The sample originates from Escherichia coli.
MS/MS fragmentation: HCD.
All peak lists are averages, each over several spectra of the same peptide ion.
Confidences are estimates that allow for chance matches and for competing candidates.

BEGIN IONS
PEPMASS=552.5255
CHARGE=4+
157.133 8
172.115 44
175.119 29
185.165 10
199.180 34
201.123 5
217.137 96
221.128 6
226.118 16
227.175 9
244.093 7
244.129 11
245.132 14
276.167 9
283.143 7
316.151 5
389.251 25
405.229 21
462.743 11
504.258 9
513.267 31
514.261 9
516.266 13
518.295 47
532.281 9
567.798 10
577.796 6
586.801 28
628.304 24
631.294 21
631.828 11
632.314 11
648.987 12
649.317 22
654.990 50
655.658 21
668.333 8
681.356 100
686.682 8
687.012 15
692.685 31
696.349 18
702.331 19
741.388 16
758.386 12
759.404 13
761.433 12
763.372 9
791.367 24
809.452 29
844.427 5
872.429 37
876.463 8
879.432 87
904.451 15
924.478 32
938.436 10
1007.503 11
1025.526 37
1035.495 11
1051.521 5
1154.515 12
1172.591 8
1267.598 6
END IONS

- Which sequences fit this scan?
  MIIRDENYFTDKYELTR [very high, 99%]

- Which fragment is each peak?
  - y1, 175.119
- int. II-28, 199.180
- a2, 217.137
- int. II, 227.175
- int. EN, 244.093
- int. DK, 244.129
- b2, 245.132
- y2, 276.167
- y3, 389.251
- y6^2, 405.229
- y7^2, 462.743
- y8-18^2, 504.258
- y8^2, 513.267
- int. IRDE, 514.261
- y4, 518.295
- y9-18^2, 577.796
- y9^2, 586.801
- y15^3, 654.990
- y10^2, 668.333
- y5, 681.356
- y16^3, 692.685
- b6, 758.386
- y6, 809.452
- a7, 844.427
- b7, 872.429
- y7, 924.478
- a8, 1007.503
- y8, 1025.526
- b8, 1035.495
- y9, 1172.591